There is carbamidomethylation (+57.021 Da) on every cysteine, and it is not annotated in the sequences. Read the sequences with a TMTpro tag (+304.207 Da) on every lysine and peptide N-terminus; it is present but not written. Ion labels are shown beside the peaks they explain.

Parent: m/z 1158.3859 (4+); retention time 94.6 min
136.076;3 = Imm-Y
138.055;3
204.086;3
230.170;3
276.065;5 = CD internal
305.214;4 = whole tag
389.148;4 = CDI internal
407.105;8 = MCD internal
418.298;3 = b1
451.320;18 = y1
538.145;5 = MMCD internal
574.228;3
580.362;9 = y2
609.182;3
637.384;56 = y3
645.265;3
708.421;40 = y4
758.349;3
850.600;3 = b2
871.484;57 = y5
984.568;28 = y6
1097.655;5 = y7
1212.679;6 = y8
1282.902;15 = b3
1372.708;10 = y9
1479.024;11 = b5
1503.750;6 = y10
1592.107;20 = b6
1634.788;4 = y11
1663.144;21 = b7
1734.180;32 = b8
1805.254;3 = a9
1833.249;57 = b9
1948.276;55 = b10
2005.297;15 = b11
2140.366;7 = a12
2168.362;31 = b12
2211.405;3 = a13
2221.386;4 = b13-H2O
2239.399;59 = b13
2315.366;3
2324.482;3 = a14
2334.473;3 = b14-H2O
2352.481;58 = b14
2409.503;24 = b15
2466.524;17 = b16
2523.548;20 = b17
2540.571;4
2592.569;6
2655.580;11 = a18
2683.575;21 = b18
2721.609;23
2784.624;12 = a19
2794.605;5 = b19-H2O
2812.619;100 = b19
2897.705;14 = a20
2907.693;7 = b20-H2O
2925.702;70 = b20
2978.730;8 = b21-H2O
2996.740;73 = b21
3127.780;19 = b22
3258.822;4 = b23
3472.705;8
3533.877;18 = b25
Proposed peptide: IKKPVIAAVN(deam)GYALGGGCELAMMCDIIYAGEK
Certainty: near certain, 98%
Modified residues: deamidation on N10
Explained intensity: 94%
Source protein: Enoyl-CoA hydratase, mitochondrial (Echs1, P14604)
Residues: 126-157
Species: Rattus norvegicus
Neutral mass: 4629.514 Da

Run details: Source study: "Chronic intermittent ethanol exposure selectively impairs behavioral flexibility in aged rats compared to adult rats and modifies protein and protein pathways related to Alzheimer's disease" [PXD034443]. Source species: Rattus norvegicus. Conditions of this sample: material: hippocampus; time: aged (70 weeks old at start); tmt mix: ethanol gavage and water gavage rats; fraction: 16. Proteolysis: trypsin. The instrument in this experiment was Q Exactive HF.